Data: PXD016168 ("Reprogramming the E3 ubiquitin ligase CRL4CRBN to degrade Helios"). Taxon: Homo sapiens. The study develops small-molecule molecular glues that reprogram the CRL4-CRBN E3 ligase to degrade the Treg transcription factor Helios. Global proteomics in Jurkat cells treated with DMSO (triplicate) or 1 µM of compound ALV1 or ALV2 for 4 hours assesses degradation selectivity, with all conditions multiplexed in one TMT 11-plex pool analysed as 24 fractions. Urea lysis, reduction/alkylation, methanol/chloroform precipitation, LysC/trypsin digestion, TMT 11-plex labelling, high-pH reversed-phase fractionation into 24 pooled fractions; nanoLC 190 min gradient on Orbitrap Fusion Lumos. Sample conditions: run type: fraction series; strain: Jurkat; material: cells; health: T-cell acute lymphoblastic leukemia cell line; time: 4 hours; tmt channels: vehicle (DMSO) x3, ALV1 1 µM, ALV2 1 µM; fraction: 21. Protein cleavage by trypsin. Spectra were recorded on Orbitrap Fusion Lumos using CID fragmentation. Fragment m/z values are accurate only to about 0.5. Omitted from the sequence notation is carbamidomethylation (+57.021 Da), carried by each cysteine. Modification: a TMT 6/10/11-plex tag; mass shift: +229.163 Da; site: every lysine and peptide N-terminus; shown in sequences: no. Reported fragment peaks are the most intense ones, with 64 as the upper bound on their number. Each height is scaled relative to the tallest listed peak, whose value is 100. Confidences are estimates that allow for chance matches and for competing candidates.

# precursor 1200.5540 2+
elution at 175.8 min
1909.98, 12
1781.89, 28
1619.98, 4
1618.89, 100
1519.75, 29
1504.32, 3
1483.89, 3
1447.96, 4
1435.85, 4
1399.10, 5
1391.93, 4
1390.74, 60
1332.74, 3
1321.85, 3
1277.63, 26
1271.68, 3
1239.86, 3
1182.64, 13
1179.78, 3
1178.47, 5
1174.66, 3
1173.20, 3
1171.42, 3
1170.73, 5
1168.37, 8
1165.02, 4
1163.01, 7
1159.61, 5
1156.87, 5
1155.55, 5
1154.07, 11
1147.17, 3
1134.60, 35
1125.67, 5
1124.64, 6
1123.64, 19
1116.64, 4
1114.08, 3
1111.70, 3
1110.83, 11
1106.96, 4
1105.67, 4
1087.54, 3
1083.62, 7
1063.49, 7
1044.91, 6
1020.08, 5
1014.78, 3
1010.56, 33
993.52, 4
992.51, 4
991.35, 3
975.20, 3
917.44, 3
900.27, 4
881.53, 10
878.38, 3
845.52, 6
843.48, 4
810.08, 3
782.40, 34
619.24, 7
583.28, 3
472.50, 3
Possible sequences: {"ELGM(ox)EEEDVIEVYQEQTGG": 0.99}
Modified residues: oxidation on M4
Formula: C98[13C]4H159N22[15N]O41S
Error: +1.9 ppm
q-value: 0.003
Taxon: Homo sapiens
Neutral mass: 2399.093 Da
Residues the ladder does not order: E1-L2, G3-E7, E15-G19
What each peak is: b2 at 472.50, y6 at 619.24, y7 at 782.40, y8 at 881.53, b6-NH3 at 917.44, y9-H2O at 992.51, y9-NH3 at 993.52, y9 at 1010.56, b7 at 1063.49, y10-H2O at 1105.67, y10 at 1123.64, y10 isotope at 1124.64, b8 at 1178.47, b9 at 1277.63, b10 at 1390.74, b10 isotope at 1391.93, b11 at 1519.75, b12 at 1618.89, b12 isotope at 1619.98, b13 at 1781.89, b14 at 1909.98